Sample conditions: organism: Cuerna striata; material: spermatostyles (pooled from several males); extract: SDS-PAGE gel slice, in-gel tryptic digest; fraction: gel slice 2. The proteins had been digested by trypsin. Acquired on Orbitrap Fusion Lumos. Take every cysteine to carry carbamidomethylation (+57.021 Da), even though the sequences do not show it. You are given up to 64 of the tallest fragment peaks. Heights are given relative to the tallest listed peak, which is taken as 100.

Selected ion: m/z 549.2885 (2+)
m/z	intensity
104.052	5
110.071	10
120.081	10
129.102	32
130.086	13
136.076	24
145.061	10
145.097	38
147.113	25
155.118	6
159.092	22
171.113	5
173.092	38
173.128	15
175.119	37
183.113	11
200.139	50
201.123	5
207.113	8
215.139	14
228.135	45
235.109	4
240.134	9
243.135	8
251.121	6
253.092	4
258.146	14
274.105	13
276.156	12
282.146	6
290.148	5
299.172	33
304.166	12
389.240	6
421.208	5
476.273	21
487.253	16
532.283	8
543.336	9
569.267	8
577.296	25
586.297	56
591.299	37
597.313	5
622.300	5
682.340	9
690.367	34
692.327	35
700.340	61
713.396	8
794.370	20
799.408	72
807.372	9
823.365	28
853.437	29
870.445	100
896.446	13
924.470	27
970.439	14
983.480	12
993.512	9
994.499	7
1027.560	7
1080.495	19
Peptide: NLAVNPAQDR
Posterior probability: 0.99
Close rivals: none in contention
Monoisotopic mass: 1096.5625 Da; Cleavages seen: 6 of 9; Precursor neutral mass: 1096.562 Da; Residues the ladder does not order: N1-L2, P6-Q8
Peak assignments:
* 175.119 = y1
* 290.148 = y2
* 586.297 = y5
* 700.340 = y6
* 799.408 = y7
* 870.445 = y8
* 228.135 = b2
* 299.172 = b3
* 569.267 = y5-NH3
* 282.146 = b3-NH3
* 200.139 = a2